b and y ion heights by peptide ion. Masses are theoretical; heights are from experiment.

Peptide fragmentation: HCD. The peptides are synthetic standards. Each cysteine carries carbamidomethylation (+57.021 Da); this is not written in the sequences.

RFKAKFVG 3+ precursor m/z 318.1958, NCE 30
175.108;10 <y2>
216.640;4 <b3^2>
252.158;23 <b4^2>
304.177;100 <b2>
316.206;57 <b5^2>
322.176;4 <y3>
389.740;57 <b6^2>
432.272;34 <b3>
439.274;8 <b7^2>
450.271;9 <y4>
503.309;24 <b4>
631.404;27 <b5>
778.472;5 <b6>

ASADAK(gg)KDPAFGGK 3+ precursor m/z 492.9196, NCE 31
131.081;35 <y3^2>
147.113;4 <y1>
159.076;32 <b2>
204.134;7 <y2>
261.156;20 <y3>
288.661;15 <y6^2>
345.140;5 <b4>
408.224;19 <y4>
410.222;3 <y8^2>
451.222;2 <b8^2>
479.261;7 <y5>
531.291;15 <y9^2>
566.809;38 <y10^2>
576.314;70 <y6>
624.323;52 <y11^2>
637.312;2 <b12^2>
658.315;2 <b6>
659.841;100 <y12^2>
691.341;16 <y7>
703.357;90 <y13^2>
819.436;19 <y8>
901.437;4 <b8>
998.490;2 <b9>
1061.574;2 <y9>

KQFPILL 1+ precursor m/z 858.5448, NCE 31
245.186;21 <y2>
257.161;8 <b2>
358.270;5 <y3>
404.229;100 <b3>
455.323;76 <y4>
501.282;7 <b4>
602.391;66 <y5>
614.366;28 <b5>
727.450;54 <b6>

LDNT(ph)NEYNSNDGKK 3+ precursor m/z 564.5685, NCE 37
147.113;28 <y1>
229.118;30 <b2>
275.208;14 <y2>
324.669;9 <y6^2>
332.229;58 <y3>
343.161;13 <b3>
447.256;30 <y4>
463.222;4 <y8^2>
561.299;35 <y5>
584.765;4 <y10^2>
638.218;11 <b5>
648.331;91 <y6>
762.374;100 <y7>
767.261;25 <b6>
925.437;58 <y8>
1054.480;20 <y9>
1168.523;14 <y10>

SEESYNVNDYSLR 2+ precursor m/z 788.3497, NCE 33
175.119;28 <y1>
217.082;98 <b2>
288.203;7 <y2>
346.124;26 <b3>
375.235;20 <y3>
433.157;10 <b4>
538.298;57 <y4>
572.275;3 <y9^2>
596.220;3 <b5>
653.325;22 <y5>
767.368;100 <y6>
809.331;3 <b7>
866.437;56 <y7>
980.480;96 <y8>
1143.543;47 <y9>
1230.575;52 <y10>
1359.618;22 <y11>

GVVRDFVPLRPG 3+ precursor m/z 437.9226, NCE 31
157.097;2 <b2>
173.092;2 <y2>
256.166;2 <b3>
270.169;29 <y5^2>
329.193;4 <y3>
337.685;1 <b6^2>
412.267;2 <b4>
442.277;15 <y4>
527.294;12 <b5>
539.330;100 <y5>
578.335;8 <y10^2>
674.362;42 <b6>
773.430;8 <b7>

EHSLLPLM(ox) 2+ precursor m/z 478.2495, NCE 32
166.053;100 <y1>
267.109;27 <b2>
279.137;18 <y2>
354.141;27 <b3>
376.190;36 <y3>
467.225;27 <b4>
580.309;55 <b5>
677.362;18 <b6>
790.446;18 <b7>

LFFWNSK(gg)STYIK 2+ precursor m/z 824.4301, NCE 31
147.113;21 <y1>
260.197;16 <y2>
261.160;95 <b2>
408.228;29 <b3>
423.260;10 <y3>
524.308;12 <y4>
527.780;2 <y8^2>
594.307;9 <b4>
611.340;28 <y5>
620.820;28 <y9^2>
694.354;39 <y10^2>
708.350;4 <b5>
767.888;17 <y11^2>
795.382;5 <b6>
853.478;19 <y6>
940.510;53 <y7>
1037.520;16 <b7>
1054.553;100 <y8>
1124.552;2 <b8>
1240.632;67 <y9>
1387.700;39 <y10>

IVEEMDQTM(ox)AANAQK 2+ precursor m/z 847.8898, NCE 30
147.113;21 <y1>
213.160;100 <b2>
275.171;26 <y2>
342.202;59 <b3>
346.208;38 <y3>
460.251;44 <y4>
471.245;44 <b4>
531.289;35 <y5>
602.326;35 <y6>
717.312;6 <b6>
749.361;29 <y7>
791.348;6 <y14^2>
850.409;50 <y8>
978.467;24 <y9>
1093.494;71 <y10>
1224.535;38 <y11>
1353.577;21 <y12>
1482.620;32 <y13>

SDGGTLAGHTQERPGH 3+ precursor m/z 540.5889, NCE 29
156.077;5 <y1>
203.066;30 <b2>
260.088;3 <b3>
310.151;9 <y3>
481.234;6 <y8^2>
509.744;21 <y9^2>
545.263;31 <y10^2>
595.295;3 <y5>
601.805;32 <y11^2>
652.329;19 <y12^2>
680.839;21 <y13^2>
709.350;100 <y14^2>
723.353;3 <y6>
766.864;21 <y15^2>
824.401;10 <y7>
961.460;2 <y8>
1018.481;7 <y9>
1089.518;2 <y10>

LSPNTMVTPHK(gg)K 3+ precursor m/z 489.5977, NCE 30
147.113;14 <y1>
201.123;49 <b2>
263.658;3 <y3^2>
312.185;36 <y4^2>
362.709;12 <y5^2>
389.251;25 <y2>
412.243;7 <y6^2>
477.763;12 <y7^2>
526.310;28 <y3>
528.287;32 <y8^2>
585.308;41 <y9^2>
623.362;100 <y4>
633.835;94 <y10^2>
644.307;9 <b6>
677.351;30 <y11^2>
724.410;48 <y5>
823.478;42 <y6>
954.519;26 <y7>
1055.567;22 <y8>
1169.609;9 <y9>

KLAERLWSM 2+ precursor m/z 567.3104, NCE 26
150.058;12 <y1>
237.090;20 <y2>
242.186;11 <b2>
313.223;3 <b3>
423.170;3 <y3>
442.266;2 <b4>
449.269;27 <b7^2>
492.785;27 <b8^2>
503.263;2 <y8^2>
536.254;1 <y4>
598.367;4 <b5>
692.355;7 <y5>
711.451;8 <b6>
821.397;11 <y6>
892.435;100 <y7>
897.531;13 <b7>
1005.519;73 <y8>

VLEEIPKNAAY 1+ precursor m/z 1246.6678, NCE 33
213.160;10 <b2>
342.202;8 <b3>
471.245;38 <b4>
566.293;3 <y5>
584.329;6 <b5>
663.346;100 <y6>
776.430;7 <y7>
923.520;6 <b8>
994.557;9 <b9>
1065.594;5 <b10>

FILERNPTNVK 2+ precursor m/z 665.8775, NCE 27
147.113;89 <y1>
246.181;66 <y2>
261.160;94 <b2>
360.224;41 <y3>
374.244;16 <b3>
414.738;12 <y7^2>
461.272;7 <y4>
479.259;6 <y8^2>
486.269;11 <b8^2>
503.286;9 <b4>
535.801;68 <y9^2>
543.291;61 <b9^2>
558.325;42 <y5>
592.343;34 <y10^2>
592.825;57 <b10^2>
659.388;25 <b5>
672.367;20 <y6>
773.430;56 <b6>
828.469;27 <y7>
870.483;3 <b7>
957.511;30 <y8>
971.531;45 <b8>
1070.595;90 <y9>
1085.574;100 <b9>
1183.679;5 <y10>
1184.642;83 <b10>